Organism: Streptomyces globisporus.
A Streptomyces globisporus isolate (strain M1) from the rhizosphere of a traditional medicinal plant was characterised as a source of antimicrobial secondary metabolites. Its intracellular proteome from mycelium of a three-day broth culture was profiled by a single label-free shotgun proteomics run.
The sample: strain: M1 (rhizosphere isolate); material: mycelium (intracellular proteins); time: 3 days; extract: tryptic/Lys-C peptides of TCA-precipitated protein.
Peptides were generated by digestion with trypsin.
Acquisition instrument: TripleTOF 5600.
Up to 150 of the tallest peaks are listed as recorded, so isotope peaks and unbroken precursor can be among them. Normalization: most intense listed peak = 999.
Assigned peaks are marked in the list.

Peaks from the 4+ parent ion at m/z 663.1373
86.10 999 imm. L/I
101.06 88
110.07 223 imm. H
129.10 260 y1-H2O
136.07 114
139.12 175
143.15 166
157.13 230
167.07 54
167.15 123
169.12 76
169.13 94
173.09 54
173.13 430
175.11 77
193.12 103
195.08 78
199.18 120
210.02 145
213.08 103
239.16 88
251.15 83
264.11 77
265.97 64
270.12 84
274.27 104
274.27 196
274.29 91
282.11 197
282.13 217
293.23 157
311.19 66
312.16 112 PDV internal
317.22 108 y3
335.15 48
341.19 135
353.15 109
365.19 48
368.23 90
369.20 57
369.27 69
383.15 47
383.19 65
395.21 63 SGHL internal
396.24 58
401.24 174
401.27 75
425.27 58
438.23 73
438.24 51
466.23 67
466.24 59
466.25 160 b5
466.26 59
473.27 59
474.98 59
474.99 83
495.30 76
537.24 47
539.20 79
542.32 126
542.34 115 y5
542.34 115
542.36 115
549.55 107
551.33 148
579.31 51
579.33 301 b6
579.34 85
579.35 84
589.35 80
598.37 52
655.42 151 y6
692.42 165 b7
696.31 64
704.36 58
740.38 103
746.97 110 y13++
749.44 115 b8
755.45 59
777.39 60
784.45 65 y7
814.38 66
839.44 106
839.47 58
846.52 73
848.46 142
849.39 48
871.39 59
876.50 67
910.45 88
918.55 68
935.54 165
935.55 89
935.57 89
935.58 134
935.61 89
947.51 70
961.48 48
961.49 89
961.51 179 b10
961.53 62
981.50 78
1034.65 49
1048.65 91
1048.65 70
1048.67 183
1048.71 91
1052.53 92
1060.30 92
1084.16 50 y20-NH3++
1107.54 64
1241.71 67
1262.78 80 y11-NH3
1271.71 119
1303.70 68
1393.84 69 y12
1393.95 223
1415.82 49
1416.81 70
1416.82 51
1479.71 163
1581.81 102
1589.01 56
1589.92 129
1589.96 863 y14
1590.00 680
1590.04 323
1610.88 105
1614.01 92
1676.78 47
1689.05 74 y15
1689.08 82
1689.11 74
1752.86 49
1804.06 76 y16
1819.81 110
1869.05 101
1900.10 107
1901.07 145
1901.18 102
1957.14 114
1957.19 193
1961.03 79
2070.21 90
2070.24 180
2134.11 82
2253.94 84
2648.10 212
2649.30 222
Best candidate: IASGHLLGPDVPVNLRLLEIPQGLK, probability 0.90
Chemical formula: C121H205N33O33
Error: -6.7 ppm
Bonds covered: 13 of 24
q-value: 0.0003
Organism: Streptomyces globisporus
Measured neutral mass: 2648.520 Da